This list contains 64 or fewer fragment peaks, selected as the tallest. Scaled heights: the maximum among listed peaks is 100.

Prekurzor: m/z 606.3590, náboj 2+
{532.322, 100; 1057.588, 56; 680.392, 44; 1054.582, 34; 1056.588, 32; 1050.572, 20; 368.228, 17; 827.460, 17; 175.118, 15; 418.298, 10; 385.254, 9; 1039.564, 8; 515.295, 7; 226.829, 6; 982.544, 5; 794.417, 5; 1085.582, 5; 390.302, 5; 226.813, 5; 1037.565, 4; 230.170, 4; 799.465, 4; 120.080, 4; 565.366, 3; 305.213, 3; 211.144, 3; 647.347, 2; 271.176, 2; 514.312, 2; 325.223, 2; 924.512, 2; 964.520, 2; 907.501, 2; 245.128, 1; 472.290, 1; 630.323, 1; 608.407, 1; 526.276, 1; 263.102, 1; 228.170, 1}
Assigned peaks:
imm(F)	120.080
y(1)	175.118
PL internal	211.144
FP internal	245.128
FD internal	263.102
y(2)-NH3	271.176
tag ion	305.213
y(3)-NH3	368.228
y(3)	385.254
a(1)	390.302
b(1)	418.298
y(4)-H2O	514.312
y(4)-NH3	515.295
y(4)	532.322
b(2)	565.366
y(5)-NH3	630.323
y(5)	647.347
b(3)	680.392
y(6)	794.417
a(4)	799.465
b(4)	827.460
b(5)	924.512
Leading candidate: (+304.21)-IFDFPLR
Reliability: high
Modified residues: a TMTpro tag on the N-terminus; Bond coverage: 6 of 6; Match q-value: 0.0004; Order taken from the database: none

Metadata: Protease for the digest: trypsin. MS/MS acquired on Orbitrap Fusion Lumos.